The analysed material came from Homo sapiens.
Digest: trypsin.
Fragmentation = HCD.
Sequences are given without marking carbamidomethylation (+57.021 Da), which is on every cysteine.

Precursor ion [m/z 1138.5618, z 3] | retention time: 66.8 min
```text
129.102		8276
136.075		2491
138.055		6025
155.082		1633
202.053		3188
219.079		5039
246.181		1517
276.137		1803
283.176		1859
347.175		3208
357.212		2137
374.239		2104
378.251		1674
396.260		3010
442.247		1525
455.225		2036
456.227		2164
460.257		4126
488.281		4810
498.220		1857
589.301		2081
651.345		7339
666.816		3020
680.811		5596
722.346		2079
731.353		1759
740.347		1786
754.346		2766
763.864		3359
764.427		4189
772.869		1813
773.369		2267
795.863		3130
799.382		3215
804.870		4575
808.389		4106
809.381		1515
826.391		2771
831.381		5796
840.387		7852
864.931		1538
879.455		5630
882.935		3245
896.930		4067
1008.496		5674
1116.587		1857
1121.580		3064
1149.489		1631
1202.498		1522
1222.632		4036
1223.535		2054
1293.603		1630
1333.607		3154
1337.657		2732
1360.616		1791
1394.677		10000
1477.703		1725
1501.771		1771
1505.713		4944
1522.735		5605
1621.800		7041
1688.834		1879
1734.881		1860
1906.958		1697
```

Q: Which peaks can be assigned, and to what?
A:
1394.677: y12
129.102: y1-H2O
840.387: b14(2+)
651.345: y5
1621.800: y14
831.381: b14-H2O(2+)
1008.496: y8
879.455: y7
1522.735: y13
680.811: b11(2+)
219.079: b2
1505.713: y13-NH3
488.281: y4
804.870: b13(2+)
764.427: y6
460.257: b4
896.930: b15(2+)
1222.632: y10
347.175: b3
795.863: b13-H2O(2+)
1121.580: y9
396.260: b4-CH4SO
754.346: b12(2+)
1337.657: y11
136.075: immonium Y
357.212: y3-NH3
374.239: y3
589.301: b5
1734.881: y15
283.176: b3-CH4SO
276.137: M(ox)K internal
1360.616: b11
1477.703: y25(2+)
1906.958: y17
155.082: b2-CH4SO
442.247: b4-H2O
246.181: y2

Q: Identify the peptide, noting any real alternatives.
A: AM(ox)KLEQEFTEHFTAIVQGDTLEDIYNQVK - confident, 99%